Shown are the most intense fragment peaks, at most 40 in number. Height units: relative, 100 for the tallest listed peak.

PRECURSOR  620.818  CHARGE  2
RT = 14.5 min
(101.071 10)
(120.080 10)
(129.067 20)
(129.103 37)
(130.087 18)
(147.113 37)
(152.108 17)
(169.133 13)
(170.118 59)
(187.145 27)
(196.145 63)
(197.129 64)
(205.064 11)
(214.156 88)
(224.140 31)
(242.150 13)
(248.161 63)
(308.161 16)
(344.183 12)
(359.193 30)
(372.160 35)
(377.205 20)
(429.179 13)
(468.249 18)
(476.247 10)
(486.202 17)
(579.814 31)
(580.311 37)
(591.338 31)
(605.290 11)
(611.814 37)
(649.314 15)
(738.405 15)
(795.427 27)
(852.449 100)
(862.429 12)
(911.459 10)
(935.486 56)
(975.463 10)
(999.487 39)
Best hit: QIM[Oxidation]GGFK[hydroxyisobutyryl]ETK (confidence 90%)
Mods: oxidation on M3 and hydroxyisobutyrylation on K7 | Calculated mass: 1239.6169 Da | Share of listed intensity explained: 64% | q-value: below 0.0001 | Protein match: Protein kinase C and casein kinase substrate in neurons protein 1 (Pacsin1, Q61644) | Residues: 121-130 | Precursor neutral mass: 1239.621 Da
Explained peaks:
(101.071 10) "a1"
(120.080 10) "imm(F)"
(129.067 20) "?"
(129.103 37) "y1-18"
(130.087 18) "y1-17"
(147.113 37) "y1"
(152.108 17) "?"
(169.133 13) "?"
(170.118 59) "?"
(187.145 27) "?"
(196.145 63) "?"
(197.129 64) "?"
(205.064 11) "int. M[Oxidation]G"
(214.156 88) "a2"
(224.140 31) "b2-18"
(242.150 13) "b2"
(248.161 63) "y2"
(308.161 16) "?"
(344.183 12) "int. K[hydroxyisobutyryl]E"
(359.193 30) "y3-18"
(372.160 35) "b3-17"
(377.205 20) "y3"
(429.179 13) "b4-17"
(468.249 18) "?"
(476.247 10) "?"
(486.202 17) "b5-17"
(579.814 31) "?"
(580.311 37) "?"
(591.338 31) "y4"
(605.290 11) "?"
(611.814 37) "prec-18^2+"
(649.314 15) "?"
(738.405 15) "y5"
(795.427 27) "y6"
(852.449 100) "y7"
(862.429 12) "?"
(911.459 10) "?"
(935.486 56) "y8-64"
(975.463 10) "b8-18"
(999.487 39) "y8"

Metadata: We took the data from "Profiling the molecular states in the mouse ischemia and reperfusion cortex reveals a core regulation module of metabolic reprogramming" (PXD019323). Organism(s): Mus musculus. The digestion used trypsin. Which instrument and fragmentation? Q Exactive Plus and HCD.